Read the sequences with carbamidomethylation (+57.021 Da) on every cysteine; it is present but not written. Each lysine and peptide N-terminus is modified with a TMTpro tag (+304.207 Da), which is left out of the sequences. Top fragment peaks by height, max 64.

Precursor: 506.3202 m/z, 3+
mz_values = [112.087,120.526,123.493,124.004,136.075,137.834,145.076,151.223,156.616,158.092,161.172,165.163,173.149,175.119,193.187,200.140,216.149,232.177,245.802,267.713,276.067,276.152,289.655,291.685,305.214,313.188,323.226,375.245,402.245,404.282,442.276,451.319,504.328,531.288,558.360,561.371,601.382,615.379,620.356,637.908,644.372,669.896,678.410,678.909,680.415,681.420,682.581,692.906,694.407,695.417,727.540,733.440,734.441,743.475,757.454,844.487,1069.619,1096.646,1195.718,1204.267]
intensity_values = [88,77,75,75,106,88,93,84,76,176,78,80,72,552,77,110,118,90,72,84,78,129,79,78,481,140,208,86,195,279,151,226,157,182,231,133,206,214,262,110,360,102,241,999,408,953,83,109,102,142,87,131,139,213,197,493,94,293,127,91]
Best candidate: VLRSILENLR (0.99)
Monoisotopic mass: 1515.9422 Da
Precursor error: -2.2 ppm
Source protein: Fibrinogen beta chain (FGB, P02675)
Protein positions: 197-206
Organism: Homo sapiens
Precursor neutral mass: 1515.939 Da
Residues whose order the peaks leave open: L2-R3
Marked peaks: y(1) = 175.119; y(3) = 402.245; y(4) = 531.288; y(5) = 644.372; y(6) = 757.454; y(7) = 844.487; b(1) = 404.282; b(7)^2 = 558.360; b(8)^2 = 615.379; y(1)-NH3 = 158.092; y(9)-NH3 = 1096.646; b(4)-NH3 = 743.475; imm. R-NH3 = 112.087; whole tag = 305.214

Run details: Organism: Homo sapiens. Cleaved with trypsin. The instrument was Orbitrap Exploris 480, and the fragmentation method was HCD.